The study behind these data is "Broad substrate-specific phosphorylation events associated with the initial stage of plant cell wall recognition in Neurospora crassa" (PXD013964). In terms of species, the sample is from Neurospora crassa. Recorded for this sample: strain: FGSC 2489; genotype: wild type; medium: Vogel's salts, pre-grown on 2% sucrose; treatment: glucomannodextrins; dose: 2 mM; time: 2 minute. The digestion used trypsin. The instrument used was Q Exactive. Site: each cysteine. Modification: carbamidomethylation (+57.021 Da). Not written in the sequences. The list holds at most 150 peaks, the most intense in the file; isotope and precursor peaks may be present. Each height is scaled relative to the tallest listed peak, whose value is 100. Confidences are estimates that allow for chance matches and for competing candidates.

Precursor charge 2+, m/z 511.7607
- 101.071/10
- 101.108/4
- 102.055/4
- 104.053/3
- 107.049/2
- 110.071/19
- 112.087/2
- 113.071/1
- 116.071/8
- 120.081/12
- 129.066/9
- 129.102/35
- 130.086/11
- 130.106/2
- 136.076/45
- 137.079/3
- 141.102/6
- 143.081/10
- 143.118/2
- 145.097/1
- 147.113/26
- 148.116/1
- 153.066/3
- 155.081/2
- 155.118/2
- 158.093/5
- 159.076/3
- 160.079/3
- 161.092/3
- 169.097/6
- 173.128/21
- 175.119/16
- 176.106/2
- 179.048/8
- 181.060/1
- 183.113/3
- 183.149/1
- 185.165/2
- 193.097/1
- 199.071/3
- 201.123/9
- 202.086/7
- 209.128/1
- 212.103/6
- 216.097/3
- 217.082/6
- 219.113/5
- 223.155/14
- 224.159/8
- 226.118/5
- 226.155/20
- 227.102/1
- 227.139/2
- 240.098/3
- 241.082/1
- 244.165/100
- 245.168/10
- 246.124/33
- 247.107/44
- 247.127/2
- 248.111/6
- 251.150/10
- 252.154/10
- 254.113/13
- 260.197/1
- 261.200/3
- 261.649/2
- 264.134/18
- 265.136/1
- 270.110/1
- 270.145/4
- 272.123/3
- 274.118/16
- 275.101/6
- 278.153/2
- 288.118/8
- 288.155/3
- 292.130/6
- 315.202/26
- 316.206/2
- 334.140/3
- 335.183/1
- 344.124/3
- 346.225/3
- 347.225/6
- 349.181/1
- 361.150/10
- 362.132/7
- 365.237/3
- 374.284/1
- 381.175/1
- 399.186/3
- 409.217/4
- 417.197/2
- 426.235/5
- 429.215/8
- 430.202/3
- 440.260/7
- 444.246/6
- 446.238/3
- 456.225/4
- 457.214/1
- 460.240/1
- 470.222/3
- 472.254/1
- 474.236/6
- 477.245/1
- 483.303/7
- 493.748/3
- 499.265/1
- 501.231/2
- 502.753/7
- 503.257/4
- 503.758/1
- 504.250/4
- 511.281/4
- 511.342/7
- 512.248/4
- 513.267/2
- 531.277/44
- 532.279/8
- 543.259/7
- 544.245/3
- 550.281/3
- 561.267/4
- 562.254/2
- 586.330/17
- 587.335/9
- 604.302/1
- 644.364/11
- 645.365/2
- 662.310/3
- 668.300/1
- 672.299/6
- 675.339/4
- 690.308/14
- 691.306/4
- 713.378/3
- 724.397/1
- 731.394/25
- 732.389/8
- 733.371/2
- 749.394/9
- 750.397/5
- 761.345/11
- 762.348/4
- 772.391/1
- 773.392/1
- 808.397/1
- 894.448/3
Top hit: QYSLSEAPK
Confidence: 99%
PTMs: none; Calculated monoisotopic mass: 1021.5080 Da; Error: -1.2 ppm; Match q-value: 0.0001; Organism: Neurospora crassa
Peak labels:
101.071: a1
101.108: immonium K
102.055: immonium E
129.102: y1-H2O
130.086: y1-NH3
130.106: y1-H2O iso1
136.076: immonium Y
137.079: immonium Y iso1
141.102: internal AP-CO
147.113: y1
148.116: y1 iso1
169.097: internal AP
173.128: internal SL-CO
183.113: internal SL-H2O
199.071: internal SE-H2O
201.123: internal SL
217.082: internal SE
226.155: y2-H2O
227.139: y2-NH3
244.165: y2
245.168: y2 iso1
264.134: a2
265.136: a2 iso1
270.110: internal SEA-H2O
270.145: internal SLS-H2O
274.118: b2-H2O
275.101: b2-NH3
288.118: internal SEA
288.155: internal SLS
292.130: b2
315.202: y3
316.206: y3 iso1
361.150: b3-H2O
362.132: b3-NH3
417.197: internal SLSE
426.235: y4-H2O
444.246: y4
474.236: b4-H2O
502.753: p-H2O²⁺
503.257: p-H2O²⁺ iso1
503.758: p-H2O²⁺ iso2
531.277: y5
532.279: y5 iso1
561.267: b5-H2O
562.254: b5-NH3
644.364: y6
645.365: y6 iso1
690.308: b6-H2O
691.306: b6-H2O iso1
713.378: y7-H2O
731.394: y7
761.345: b7-H2O
762.348: b7-H2O iso1
894.448: y8